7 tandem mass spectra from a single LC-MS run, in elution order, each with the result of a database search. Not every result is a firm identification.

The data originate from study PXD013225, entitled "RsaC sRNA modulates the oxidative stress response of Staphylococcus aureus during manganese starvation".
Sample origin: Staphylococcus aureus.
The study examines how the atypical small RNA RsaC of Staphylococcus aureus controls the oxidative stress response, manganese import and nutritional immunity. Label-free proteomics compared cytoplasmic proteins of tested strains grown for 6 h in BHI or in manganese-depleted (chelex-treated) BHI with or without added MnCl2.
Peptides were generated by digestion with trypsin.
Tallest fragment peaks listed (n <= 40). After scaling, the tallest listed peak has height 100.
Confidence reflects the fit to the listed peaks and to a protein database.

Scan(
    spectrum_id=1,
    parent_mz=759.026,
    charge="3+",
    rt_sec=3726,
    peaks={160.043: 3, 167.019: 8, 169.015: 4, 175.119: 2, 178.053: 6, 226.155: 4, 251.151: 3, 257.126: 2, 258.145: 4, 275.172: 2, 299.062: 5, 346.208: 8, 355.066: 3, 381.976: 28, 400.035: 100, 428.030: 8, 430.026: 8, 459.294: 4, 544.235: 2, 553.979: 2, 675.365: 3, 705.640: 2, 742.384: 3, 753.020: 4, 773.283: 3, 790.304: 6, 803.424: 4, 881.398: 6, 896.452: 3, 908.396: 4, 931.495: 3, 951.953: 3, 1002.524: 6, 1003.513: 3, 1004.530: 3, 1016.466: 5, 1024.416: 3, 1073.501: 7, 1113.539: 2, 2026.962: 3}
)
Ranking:
1. KNEGDDMPKQ(+0.98)QAQQTDIAQK picked at isotope +1 (confidence 0.45)
2. KNEGDDMPKQQ(+0.98)AQQTDIAQK picked at isotope +1 (confidence 0.40)
Fragment assignments, taking the likeliest candidate: [(258.145, "y2-NH3"), (275.172, "y2"), (346.208, "y3"), (459.294, "y4"), (544.235, "b5"), (675.365, "y6"), (753.020, "prec-NH3³⁺"), (773.283, "b7-NH3"), (790.304, "b7"), (803.424, "y7"), (908.396, "b16²⁺"), (931.495, "y8"), (951.953, "y17²⁺"), (1002.524, "y9"), (1016.466, "y18²⁺"), (1073.501, "y19²⁺"), (1113.539, "y10-NH3")]

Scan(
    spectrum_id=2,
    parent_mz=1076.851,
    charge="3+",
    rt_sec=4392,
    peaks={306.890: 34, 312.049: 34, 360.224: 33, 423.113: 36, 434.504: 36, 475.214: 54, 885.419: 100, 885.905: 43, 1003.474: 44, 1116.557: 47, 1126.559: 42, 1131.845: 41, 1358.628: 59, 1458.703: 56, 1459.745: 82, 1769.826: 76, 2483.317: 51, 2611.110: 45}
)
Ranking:
1. TSTNAAAQKETLNQPGEQGNAITSHQMQSGK picked at isotope +1 (confidence 0.60)
Fragment assignments: [(475.214, "b5"), (885.419, "y17²⁺"), (1003.474, "y9"), (1116.557, "y10"), (1358.628, "y13"), (1458.703, "b14"), (1769.826, "y17")]

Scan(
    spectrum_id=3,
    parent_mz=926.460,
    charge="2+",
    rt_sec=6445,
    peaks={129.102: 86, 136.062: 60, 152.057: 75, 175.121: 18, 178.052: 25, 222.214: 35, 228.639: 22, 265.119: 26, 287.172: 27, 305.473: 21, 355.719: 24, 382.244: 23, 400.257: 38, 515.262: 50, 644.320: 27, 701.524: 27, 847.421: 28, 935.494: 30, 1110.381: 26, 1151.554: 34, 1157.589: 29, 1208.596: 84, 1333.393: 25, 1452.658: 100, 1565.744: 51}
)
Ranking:
1. ASKIDEGTDVNFGELTR (confidence 0.90)
Molecular formula: C78H126N22O30
Share of listed intensity explained: 46%
Cleavages seen: 7 of 16
Source protein: Probable malate:quinone oxidoreductase 2 (mqo2, P65424)
Fragment assignments: [(175.121, "y1"), (287.172, "b3"), (382.244, "b4-H2O"), (400.257, "b4"), (644.320, "b6"), (847.421, "y15²⁺"), (935.494, "y8"), (1151.554, "y10"), (1208.596, "y11"), (1452.658, "y13"), (1565.744, "y14")]

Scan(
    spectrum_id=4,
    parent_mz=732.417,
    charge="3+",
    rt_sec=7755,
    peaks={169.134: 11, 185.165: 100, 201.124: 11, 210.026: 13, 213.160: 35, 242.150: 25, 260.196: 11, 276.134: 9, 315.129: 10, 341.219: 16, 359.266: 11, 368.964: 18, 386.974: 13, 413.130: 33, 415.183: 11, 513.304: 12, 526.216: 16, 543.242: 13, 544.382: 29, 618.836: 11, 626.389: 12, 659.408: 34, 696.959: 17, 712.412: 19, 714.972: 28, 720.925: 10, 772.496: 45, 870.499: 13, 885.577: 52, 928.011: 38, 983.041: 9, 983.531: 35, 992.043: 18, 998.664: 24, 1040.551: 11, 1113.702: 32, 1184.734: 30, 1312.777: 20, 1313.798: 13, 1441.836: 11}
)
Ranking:
1. VLQN(+0.98)GELQQADILIDGKVIK (confidence 0.90)
Molecular formula: C97H167N25O32
Share of listed intensity explained: 71%
Cleavages seen: 14 of 19
Source protein: Dihydroorotase (pyrC, P65905)
Fragment assignments: [(185.165, "a2"), (213.160, "b2"), (242.150, "internal-LQ"), (260.196, "y2"), (315.129, "internal-QAD"), (341.219, "b3"), (359.266, "y3"), (415.183, "internal-N(+0.98)GEL"), (544.382, "y5"), (659.408, "y6"), (712.412, "y13-NH3²⁺"), (720.925, "y13²⁺"), (772.496, "y7"), (870.499, "y16²⁺"), (885.577, "y8"), (928.011, "y17²⁺"), (983.041, "y18-H2O²⁺"), (983.531, "y18-NH3²⁺"), (992.043, "y18²⁺"), (998.664, "y9"), (1113.702, "y10"), (1184.734, "y11"), (1312.777, "y12")]

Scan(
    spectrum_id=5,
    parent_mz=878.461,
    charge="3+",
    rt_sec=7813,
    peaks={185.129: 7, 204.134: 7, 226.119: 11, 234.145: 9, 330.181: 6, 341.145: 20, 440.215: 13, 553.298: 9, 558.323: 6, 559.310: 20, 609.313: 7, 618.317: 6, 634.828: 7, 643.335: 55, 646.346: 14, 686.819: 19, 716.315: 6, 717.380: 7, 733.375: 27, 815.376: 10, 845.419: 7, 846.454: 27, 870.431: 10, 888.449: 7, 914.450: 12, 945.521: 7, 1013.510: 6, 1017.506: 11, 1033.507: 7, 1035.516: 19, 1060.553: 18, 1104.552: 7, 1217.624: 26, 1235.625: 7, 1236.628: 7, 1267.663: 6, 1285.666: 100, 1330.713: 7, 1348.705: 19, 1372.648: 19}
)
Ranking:
1. IATSGKN(+0.98)GASFISIPQDVISSPVESK (confidence 0.90)
Molecular formula: C115H189N29O41
Share of listed intensity explained: 81%
Cleavages seen: 13 of 25
Fragment assignments: [(185.129, "b2"), (226.119, "internal-PQ"), (234.145, "y2"), (341.145, "internal-PQD"), (440.215, "internal-PQDV"), (553.298, "internal-PQDVI"), (558.323, "b6"), (559.310, "y5"), (609.313, "b13-H2O²⁺"), (618.317, "b13²⁺"), (634.828, "y12-NH3²⁺"), (643.335, "y12²⁺"), (646.346, "y6"), (733.375, "y7"), (846.454, "y8"), (870.431, "b10-H2O"), (888.449, "b10"), (945.521, "y9"), (1017.506, "b11-H2O"), (1035.516, "b11"), (1060.553, "y10"), (1217.624, "b13-H2O"), (1235.625, "b13"), (1236.628, "b13 M+1"), (1267.663, "y12-H2O"), (1285.666, "y12"), (1330.713, "b14-H2O"), (1348.705, "b14")]

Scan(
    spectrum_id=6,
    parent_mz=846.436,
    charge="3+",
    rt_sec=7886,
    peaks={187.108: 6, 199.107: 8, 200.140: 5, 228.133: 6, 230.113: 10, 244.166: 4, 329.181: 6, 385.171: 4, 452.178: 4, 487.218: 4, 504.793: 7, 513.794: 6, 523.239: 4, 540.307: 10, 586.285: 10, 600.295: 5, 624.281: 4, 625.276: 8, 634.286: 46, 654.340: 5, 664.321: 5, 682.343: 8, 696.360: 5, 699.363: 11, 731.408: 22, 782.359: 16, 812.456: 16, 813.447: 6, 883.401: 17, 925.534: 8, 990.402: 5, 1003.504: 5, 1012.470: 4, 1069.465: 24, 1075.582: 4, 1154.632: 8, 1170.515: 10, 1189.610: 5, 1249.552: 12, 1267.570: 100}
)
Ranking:
1. VSNGDLIIITAGVP(+15.99)TGETGTTNMMK picked at isotope +1 (confidence 0.60)
Fragment assignments: [(187.108, "b2"), (228.133, "internal-AGV"), (230.113, "internal-TAG"), (329.181, "internal-TAGV"), (523.239, "y4"), (586.285, "b6"), (624.281, "y5"), (682.343, "b7-NH3"), (699.363, "b7"), (782.359, "y7"), (812.456, "b8"), (883.401, "y8"), (925.534, "b9"), (1069.465, "y10"), (1154.632, "b12"), (1170.515, "y11")]

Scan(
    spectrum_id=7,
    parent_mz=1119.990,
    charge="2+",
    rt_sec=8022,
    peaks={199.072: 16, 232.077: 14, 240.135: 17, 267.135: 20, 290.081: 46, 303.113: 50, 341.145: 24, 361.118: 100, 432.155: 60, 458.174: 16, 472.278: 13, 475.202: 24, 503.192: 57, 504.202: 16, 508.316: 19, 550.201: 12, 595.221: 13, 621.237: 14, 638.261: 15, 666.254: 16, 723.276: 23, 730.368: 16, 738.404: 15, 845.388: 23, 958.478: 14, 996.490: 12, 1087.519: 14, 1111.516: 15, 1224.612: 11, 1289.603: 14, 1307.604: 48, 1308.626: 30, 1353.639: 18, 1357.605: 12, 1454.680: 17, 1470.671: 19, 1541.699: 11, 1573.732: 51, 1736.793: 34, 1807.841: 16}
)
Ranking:
1. AAC(+57.02)EAYGYELDEETEKIFT (confidence 0.99)
Molecular formula: C98H143N21O37S
Share of listed intensity explained: 62%
Cleavages seen: 12 of 18
Source protein: Formate acetyltransferase (pflB, Q99WZ7)
Fragment assignments: [(232.077, "internal-AC(+57.02)"), (267.135, "y2"), (290.081, "internal-C(+57.02)E"), (303.113, "b3"), (361.118, "internal-AC(+57.02)E"), (432.155, "b4"), (472.278, "internal-TEKI"), (503.192, "b5"), (508.316, "y4"), (638.261, "a6"), (666.254, "b6"), (723.276, "b7"), (738.404, "y6"), (996.490, "y8"), (1111.516, "y9"), (1224.612, "y10"), (1353.639, "y11"), (1573.732, "y13"), (1736.793, "y14"), (1807.841, "y15")]